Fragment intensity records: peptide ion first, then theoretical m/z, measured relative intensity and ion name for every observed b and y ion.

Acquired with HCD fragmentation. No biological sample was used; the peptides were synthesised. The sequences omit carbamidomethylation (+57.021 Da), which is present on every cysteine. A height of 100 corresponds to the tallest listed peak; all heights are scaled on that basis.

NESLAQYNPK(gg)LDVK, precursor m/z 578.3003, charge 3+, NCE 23
- 147.113,12% (y1)
- 244.093,61% (b2)
- 246.181,24% (y2)
- 331.125,7% (b3)
- 361.208,7% (y3)
- 407.245,29% (y6^2)
- 464.267,10% (y7^2)
- 474.292,8% (y4)
- 515.246,7% (b5)
- 545.798,6% (y8^2)
- 609.828,15% (y9^2)
- 643.305,12% (b6)
- 645.346,45% (y10^2)
- 701.888,25% (y11^2)
- 744.360,9% (b12^2)
- 745.404,100% (y12^2)
- 806.368,10% (b7)
- 813.483,60% (y6)
- 927.526,29% (y7)
- 1090.589,12% (y8)

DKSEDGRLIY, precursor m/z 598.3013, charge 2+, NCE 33
- 182.081,10% (y1)
- 244.129,19% (b2)
- 295.165,3% (y2)
- 331.161,6% (b3)
- 394.680,5% (b7^2)
- 451.222,6% (b8^2)
- 460.204,2% (b4)
- 507.764,8% (b9^2)
- 540.788,12% (y9^2)
- 575.231,2% (b5)
- 621.372,24% (y5)
- 736.399,21% (y6)
- 788.353,2% (b7)
- 865.441,26% (y7)
- 901.437,4% (b8)
- 952.473,100% (y8)
- 1014.521,3% (b9)

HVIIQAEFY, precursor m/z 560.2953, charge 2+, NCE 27
- 182.081,51% (y1)
- 237.135,8% (b2)
- 296.184,12% (b5^2)
- 329.150,62% (y2)
- 331.703,15% (b6^2)
- 350.219,13% (b3)
- 396.224,8% (b7^2)
- 463.303,17% (b4)
- 591.361,29% (b5)
- 662.398,32% (b6)
- 791.441,100% (b7)
- 938.509,24% (b8)

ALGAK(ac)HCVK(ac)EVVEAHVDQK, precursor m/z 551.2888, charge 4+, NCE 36
- 147.113,48% (y1)
- 185.128,80% (b2)
- 242.150,29% (b3)
- 275.171,63% (y2)
- 313.666,14% (y5^2)
- 349.185,24% (y6^2)
- 390.198,49% (y3)
- 413.706,6% (y7^2)
- 440.229,3% (b8^2)
- 463.241,23% (y8^2)
- 489.267,54% (y4)
- 512.775,10% (y9^2)
- 626.326,68% (y5)
- 630.656,5% (y15^3)
- 662.349,6% (y11^2)
- 673.342,5% (y17^3)
- 697.363,76% (y6)
- 780.382,10% (b7)
- 791.898,4% (y13^2)
- 826.405,100% (y7)
- 860.428,19% (y14^2)
- 925.474,93% (y8)
- 945.481,4% (y15^2)
- 1024.542,37% (y9)
- 1153.585,21% (y10)
- 1323.690,4% (y11)